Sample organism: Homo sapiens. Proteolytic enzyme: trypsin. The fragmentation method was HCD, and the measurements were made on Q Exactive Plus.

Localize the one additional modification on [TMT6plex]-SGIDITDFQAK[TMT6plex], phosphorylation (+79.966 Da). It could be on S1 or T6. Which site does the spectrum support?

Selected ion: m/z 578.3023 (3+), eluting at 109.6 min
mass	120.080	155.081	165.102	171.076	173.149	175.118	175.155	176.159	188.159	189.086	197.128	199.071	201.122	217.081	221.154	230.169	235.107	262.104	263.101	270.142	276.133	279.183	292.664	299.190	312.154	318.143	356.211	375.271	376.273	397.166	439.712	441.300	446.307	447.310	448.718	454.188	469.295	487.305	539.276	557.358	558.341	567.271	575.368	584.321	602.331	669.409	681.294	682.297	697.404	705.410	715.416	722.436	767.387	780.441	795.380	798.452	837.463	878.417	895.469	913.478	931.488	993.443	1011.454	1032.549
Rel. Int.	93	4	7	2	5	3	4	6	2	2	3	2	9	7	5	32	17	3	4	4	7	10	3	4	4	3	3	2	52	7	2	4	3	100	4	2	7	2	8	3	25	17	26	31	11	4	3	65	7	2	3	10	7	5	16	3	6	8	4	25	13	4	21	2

S1 accounts for b(3) at 567.271, b(4) at 682.297 and b(5) at 795.380, which T6 cannot do. Position of the modification: S1. Written out: [TMT6plex]-S[Phospho]GIDITDFQAK[TMT6plex].

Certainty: 99%
Peak assignments: 120.08: F immonium | 189.09: internal TD-CO | 199.07: internal TD-H2O | 217.08: internal TD | 230.17: tag ion | 235.11: internal DF-CO | 263.10: internal DF | 276.13: internal FQ | 356.21: b(2)-H3PO4 | 376.27: y(1) | 397.17: b(1) | 447.31: y(2) | 454.19: b(2) | 469.30: b(3)-H3PO4 | 539.28: a(3) | 557.36: y(3)-H2O | 558.34: y(3)-NH3 | 567.27: b(3) | 575.37: y(3) | 584.32: b(4)-H3PO4 | 682.30: b(4) | 697.40: b(5)-H3PO4 | 705.41: y(4)-NH3 | 722.44: y(4) | 767.39: a(5) | 795.38: b(5) | 798.45: b(6)-H3PO4 | 837.46: y(5) | 878.42: b(6)-H2O | 913.48: b(7)-H3PO4 | 993.44: b(7)-H2O | 1011.45: b(7)